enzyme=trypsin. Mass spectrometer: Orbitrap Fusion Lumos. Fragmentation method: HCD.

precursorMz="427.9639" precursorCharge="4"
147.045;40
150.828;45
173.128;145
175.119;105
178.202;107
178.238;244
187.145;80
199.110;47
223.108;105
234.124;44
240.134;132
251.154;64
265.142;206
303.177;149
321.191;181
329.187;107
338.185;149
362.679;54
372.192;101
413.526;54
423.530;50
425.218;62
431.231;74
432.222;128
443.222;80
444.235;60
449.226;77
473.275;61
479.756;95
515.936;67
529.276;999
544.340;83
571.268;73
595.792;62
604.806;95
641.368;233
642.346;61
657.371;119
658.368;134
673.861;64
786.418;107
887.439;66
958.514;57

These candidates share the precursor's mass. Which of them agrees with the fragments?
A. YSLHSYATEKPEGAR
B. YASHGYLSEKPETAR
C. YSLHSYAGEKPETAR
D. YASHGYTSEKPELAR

Option A.

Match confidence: 99%
Fragment ions:
175.119	y1
223.108	a2
251.154	internal LH
265.142	y5++
303.177	y3
329.187	y6++
338.185	internal SLH
425.218	internal SLHS
432.222	y4
444.235	y8++
449.226	y12+++
479.756	y9++
515.936	y14+++
529.276	y5
595.792	y11-H2O++
604.806	y11++
657.371	y6
786.418	y7
958.514	y9